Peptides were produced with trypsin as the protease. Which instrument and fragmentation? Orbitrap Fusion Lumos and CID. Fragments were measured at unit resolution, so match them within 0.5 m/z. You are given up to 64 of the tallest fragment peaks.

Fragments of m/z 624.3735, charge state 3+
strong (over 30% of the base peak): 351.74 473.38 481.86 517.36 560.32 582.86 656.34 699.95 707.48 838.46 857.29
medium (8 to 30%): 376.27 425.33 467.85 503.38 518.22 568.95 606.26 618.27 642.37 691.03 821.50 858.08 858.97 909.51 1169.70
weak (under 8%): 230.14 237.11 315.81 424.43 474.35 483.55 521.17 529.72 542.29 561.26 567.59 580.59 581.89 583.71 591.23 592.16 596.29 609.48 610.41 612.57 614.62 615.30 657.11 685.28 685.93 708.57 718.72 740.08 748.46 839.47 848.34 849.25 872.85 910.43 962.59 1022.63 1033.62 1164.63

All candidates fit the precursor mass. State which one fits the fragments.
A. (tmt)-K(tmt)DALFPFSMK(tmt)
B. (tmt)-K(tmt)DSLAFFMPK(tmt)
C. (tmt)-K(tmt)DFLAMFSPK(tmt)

C, i.e. (tmt)-K(tmt)DFLAMFSPK(tmt). Matches among the b and y ions: 8 for A, 10 for B and 22 for C.

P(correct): 99%
Interpreted peaks: 582.86 b6++ | 517.36 b5++ | 699.95 b8++ | 473.38 y2 | 656.34 b7++ | 351.74 b2++ | 481.86 b4++ | 707.48 y4 | 560.32 y3 | 838.46 y5 | 909.51 y6 | 425.33 b3++ | 691.03 b8-H2O++ | 1169.70 y8 | 376.27 y1 | 821.50 a3 | 1164.63 b6 | 1022.63 y7 | 542.29 y3-H2O | 474.35 y2 isotope | 708.57 y4 isotope | 561.26 y3 isotope | 962.59 b4 | 1033.62 b5 | 748.46 b9++ | 910.43 y6 isotope | 839.47 y5 isotope